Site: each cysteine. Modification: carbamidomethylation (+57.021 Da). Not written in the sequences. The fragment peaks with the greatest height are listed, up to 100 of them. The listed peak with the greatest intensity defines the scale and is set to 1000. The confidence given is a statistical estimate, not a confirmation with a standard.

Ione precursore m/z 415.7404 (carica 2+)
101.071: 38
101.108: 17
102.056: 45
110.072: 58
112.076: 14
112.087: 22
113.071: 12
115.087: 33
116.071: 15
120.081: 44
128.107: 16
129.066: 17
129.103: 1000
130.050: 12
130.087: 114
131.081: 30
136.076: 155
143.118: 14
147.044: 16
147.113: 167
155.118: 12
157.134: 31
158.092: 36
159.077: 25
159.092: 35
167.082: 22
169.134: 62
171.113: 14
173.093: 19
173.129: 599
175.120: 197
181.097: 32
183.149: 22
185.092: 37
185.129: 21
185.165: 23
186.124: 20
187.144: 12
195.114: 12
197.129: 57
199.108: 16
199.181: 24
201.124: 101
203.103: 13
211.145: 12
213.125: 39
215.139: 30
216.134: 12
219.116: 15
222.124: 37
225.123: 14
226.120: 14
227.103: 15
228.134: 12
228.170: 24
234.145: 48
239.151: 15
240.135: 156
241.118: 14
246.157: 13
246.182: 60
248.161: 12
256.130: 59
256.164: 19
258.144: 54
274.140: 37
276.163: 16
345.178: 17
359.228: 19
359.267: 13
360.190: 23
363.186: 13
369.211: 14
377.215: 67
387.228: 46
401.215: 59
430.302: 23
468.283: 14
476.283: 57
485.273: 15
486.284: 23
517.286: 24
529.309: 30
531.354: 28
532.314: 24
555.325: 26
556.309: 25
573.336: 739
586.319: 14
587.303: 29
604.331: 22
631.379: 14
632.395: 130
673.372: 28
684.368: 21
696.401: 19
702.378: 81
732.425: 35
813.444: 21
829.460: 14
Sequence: KEPVTTR, 0.99
Formula: C35H63N11O12
Intensity explained: 28%
Bonds covered: 6 of 6
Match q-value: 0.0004
From protein: Keratin, type I cytoskeletal 17 (KRT17, Q04695)
Protein positions: 400-406
Species: Homo sapiens
Precursor neutral mass: 829.466 Da
Matched peaks: 175.120 (y1), 276.163 (y2), 377.215 (y3), 476.283 (y4), 573.336 (y5), 702.378 (y6), 258.144 (b2), 158.092 (y1-NH3), 360.190 (y3-NH3), 555.325 (y5-H2O), 556.309 (y5-NH3), 684.368 (y6-H2O), 240.135 (b2-H2O), 241.118 (b2-NH3), 101.108 (a1), 102.056 (immonium E), 112.087 (immonium R-NH3)

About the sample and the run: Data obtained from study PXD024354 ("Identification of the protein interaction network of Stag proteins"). Source organism: Homo sapiens. Sample conditions: strain: HCT116 RAD21-mAID-mClover OsTIR1; material: chromatin-bound protein immunoprecipitate. The proteins had been digested by trypsin. The experiment used Q Exactive as its mass spectrometer. Fragment m/z values are singly charged equivalents where a charge could be assigned, and as recorded otherwise.